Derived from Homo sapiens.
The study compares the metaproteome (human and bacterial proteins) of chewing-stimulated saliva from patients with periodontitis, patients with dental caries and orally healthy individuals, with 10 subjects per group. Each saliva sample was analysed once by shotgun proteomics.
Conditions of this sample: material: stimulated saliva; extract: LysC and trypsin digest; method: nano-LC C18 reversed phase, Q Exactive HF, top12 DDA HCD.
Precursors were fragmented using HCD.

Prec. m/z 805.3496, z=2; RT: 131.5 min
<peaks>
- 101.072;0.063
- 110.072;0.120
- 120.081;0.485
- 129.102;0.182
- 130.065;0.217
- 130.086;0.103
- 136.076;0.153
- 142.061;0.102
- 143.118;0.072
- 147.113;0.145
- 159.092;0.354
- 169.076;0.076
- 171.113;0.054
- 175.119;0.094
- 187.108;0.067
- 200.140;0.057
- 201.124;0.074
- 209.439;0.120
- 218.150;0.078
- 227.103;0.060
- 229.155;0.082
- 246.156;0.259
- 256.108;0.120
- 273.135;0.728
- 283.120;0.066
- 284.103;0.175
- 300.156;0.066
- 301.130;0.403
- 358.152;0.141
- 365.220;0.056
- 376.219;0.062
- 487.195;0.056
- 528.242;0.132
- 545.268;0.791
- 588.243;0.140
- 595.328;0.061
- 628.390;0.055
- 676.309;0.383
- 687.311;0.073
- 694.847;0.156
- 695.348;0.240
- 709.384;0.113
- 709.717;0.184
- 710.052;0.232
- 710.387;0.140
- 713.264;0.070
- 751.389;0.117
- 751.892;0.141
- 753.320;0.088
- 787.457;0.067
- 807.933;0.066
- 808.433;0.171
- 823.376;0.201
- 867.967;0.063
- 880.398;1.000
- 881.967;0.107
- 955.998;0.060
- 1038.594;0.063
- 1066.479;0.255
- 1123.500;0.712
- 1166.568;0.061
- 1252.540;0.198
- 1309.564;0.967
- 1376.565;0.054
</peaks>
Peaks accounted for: F immonium (120.081), W immonium (159.092), y2 (246.156), a2 (273.135), b2-H2O (283.120), b2-NH3 (284.103), b2 (301.130), b3 (358.152), b4 (487.195), y5-NH3 (528.242), y5 (545.268), y6 (676.309), b6-NH3 (713.264), y7 (823.376), y8 (880.398), y9 (1066.479), y10 (1123.500), y11 (1252.540), y12 (1309.564)
Peptide candidates:
  NWGEGWGFMPSDRA	99%
Theoretical neutral mass: 1608.6780 Da
Error: +4.2 ppm
Share of listed intensity explained: 61%
Cleavages seen: 9 of 13
Precursor neutral mass: 1608.685 Da
Order taken from the database: N1-W2, P10-D12, R13-A14